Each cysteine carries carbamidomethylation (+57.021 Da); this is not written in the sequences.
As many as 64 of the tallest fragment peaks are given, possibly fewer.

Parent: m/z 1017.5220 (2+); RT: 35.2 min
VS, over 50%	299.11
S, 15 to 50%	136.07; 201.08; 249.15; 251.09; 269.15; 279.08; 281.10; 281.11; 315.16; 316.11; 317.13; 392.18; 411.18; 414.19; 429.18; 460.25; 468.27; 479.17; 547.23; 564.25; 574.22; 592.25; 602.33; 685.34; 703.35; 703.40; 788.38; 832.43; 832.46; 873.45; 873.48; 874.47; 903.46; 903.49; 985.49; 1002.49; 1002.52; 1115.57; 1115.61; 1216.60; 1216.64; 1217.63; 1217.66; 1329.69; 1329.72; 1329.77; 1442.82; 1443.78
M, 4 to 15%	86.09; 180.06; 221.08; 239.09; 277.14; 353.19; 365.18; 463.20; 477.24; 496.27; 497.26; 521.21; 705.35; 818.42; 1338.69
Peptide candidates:
* EAIDYLLTLEGLQDEALK: 90%
Theoretical neutral mass: 2033.0569 Da | Cleavages seen: 7 of 17 | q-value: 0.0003 | Residues whose order the peaks leave open: E1-Y5, G11-L12, Q13-K18
Fragment ions: b(5) 592.25, y(6) 703.35, y(11) 1216.64, y(13) 1442.82, y(9)-NH3 985.49, y(9) 1002.52, y(6)-H2O 685.34, y(8) 873.48, y(10) 1115.61, y(12) 1329.72, b(6) 705.35, b(7) 818.42

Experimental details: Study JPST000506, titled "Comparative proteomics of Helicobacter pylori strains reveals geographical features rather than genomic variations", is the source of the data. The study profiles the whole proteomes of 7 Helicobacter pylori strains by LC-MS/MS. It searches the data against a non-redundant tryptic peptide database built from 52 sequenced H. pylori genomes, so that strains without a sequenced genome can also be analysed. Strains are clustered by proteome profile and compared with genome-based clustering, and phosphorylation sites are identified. enzyme=trypsin.